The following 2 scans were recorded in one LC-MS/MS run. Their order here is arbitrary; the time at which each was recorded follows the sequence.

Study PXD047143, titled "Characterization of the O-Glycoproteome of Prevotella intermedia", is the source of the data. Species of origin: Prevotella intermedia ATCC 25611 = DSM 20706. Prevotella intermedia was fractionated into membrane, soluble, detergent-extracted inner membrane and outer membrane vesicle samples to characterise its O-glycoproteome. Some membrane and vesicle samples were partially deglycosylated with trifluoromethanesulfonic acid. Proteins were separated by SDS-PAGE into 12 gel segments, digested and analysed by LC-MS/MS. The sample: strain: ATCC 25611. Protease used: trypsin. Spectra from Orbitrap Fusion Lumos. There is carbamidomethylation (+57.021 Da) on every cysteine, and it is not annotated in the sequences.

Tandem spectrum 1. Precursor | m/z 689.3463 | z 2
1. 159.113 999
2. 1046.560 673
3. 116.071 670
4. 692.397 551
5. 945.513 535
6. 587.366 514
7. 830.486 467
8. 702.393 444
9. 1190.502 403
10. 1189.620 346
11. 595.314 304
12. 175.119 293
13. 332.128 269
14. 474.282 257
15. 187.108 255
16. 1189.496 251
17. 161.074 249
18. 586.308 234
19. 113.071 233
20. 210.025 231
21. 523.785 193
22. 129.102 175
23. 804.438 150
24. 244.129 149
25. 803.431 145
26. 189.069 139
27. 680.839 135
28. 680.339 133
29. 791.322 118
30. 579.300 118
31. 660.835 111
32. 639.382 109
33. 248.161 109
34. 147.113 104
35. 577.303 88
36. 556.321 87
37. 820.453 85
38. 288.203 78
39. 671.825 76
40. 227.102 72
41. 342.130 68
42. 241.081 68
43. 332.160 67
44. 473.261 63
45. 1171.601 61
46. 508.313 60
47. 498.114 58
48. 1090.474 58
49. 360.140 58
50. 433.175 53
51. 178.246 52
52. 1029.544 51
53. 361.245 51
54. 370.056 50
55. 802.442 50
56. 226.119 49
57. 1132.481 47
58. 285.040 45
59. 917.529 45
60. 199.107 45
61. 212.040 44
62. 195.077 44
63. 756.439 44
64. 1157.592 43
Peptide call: GME[Methyl]TDKDIWIR [strong]
Ions assigned: 161.07 = a2; 175.12 = y1; 189.07 = b2; 244.13 = internal-DK; 288.20 = y2; 332.13 = b3; 342.13 = internal-E[Methyl]TD-H2O; 360.14 = internal-E[Methyl]TD; 433.18 = b4; 473.26 = y7(2+); 474.28 = y3; 523.79 = y8(2+); 586.31 = y9-H2O(2+); 587.37 = y4; 595.31 = y9(2+); 660.84 = y10(2+); 680.34 = p-H2O(2+); 680.84 = p-H2O(2+)+i; 702.39 = y5; 791.32 = b7; 830.49 = y6; 945.51 = y7; 1029.54 = y8-NH3; 1046.56 = y8; 1171.60 = y9-H2O; 1189.62 = y9
tR = 32.7 min

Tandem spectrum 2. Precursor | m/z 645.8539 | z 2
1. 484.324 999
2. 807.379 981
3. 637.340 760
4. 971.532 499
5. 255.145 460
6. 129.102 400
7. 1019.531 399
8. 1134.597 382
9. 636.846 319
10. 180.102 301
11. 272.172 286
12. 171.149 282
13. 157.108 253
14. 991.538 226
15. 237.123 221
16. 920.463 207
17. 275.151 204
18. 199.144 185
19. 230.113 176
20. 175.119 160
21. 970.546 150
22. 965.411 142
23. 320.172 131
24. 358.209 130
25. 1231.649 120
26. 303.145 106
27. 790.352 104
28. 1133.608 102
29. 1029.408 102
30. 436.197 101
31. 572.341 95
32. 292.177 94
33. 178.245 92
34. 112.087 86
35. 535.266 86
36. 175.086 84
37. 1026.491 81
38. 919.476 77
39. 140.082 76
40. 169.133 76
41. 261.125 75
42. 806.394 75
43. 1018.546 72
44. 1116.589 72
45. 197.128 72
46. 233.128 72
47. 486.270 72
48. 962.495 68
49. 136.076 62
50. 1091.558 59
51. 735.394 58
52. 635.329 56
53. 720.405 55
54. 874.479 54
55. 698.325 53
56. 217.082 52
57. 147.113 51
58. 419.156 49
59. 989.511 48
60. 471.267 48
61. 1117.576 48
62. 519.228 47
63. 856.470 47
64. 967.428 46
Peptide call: RYPAFGN[Deamidated]LVPR [very strong]
Ions assigned: 112.09 = Imm-R-NH3; 136.08 = Imm-Y; 157.11 = y1-H2O; 169.13 = internal-VP-CO; 175.12 = y1; 197.13 = internal-VP; 233.13 = internal-YP-CO; 255.15 = y2-NH3; 261.13 = internal-YP; 272.17 = y2; 292.18 = a2; 303.15 = b2-NH3; 320.17 = b2; 484.32 = y4; 486.27 = y9(2+); 635.33 = b5; 636.85 = p-H2O(2+); 637.34 = p-NH3(2+); 790.35 = b7-NH3; 807.38 = b7; 874.48 = y8; 920.46 = b8; 971.53 = y9; 991.54 = a9; 1019.53 = b9; 1116.59 = b10; 1117.58 = y10-NH3; 1134.60 = y10
tR = 35.5 min